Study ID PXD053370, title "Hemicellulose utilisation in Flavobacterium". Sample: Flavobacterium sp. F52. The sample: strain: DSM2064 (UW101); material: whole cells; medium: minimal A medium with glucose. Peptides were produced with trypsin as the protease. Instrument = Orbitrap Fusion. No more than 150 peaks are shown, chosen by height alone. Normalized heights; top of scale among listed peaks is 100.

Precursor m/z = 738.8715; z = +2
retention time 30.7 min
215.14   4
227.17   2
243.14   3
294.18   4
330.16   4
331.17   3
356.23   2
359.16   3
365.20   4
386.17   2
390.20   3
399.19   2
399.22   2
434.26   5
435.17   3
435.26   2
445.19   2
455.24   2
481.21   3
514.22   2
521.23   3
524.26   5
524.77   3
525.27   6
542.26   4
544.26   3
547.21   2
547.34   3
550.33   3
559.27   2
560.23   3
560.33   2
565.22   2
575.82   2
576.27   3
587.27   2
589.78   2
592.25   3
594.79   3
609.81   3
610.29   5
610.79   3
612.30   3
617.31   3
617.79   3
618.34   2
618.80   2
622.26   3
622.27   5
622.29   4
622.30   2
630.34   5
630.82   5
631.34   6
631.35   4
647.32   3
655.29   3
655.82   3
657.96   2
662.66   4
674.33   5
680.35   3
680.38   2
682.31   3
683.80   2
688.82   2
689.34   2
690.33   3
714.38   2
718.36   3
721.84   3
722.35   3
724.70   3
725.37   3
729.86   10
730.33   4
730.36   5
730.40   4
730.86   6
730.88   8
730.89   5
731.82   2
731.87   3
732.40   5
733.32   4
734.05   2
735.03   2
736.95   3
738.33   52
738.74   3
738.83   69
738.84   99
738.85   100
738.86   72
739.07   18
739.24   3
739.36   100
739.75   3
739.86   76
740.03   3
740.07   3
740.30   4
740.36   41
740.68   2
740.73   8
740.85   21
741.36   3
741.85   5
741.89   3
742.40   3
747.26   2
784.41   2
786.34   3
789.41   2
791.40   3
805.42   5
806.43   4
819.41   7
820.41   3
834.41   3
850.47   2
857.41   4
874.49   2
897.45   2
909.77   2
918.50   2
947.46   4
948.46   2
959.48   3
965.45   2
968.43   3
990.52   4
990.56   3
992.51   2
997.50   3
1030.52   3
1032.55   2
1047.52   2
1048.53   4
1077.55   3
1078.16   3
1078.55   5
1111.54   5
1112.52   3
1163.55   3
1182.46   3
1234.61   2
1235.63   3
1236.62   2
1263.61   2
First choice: TLDDNLEEISVTK
Est. probability: 90%
Formula: C62H105N15O26 | Calculated monoisotopic mass: 1475.7355 Da | Mass error: -4.8 ppm | Intensity explained: 5% | Backbone bonds with an ion: 7 of 12 | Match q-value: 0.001 | Precursor neutral mass: 1475.728 Da | Stretches of unproven order: T1-L2, S10-K13
Ions assigned:
m/z 215.14: b(2)
m/z 330.16: b(3)
m/z 434.26: y(4)
m/z 435.26: y(4) 13C
m/z 445.19: b(4)
m/z 547.34: y(5)
m/z 655.29: b(6)-NH3
m/z 729.86: parent-H2O^2+
m/z 730.36: parent-H2O^2+ 13C
m/z 730.86: parent-H2O^2+ 13C2
m/z 805.42: y(7)
m/z 806.43: y(7) 13C
m/z 918.50: y(8)
m/z 1032.55: y(9)
m/z 1112.52: b(10)-H2O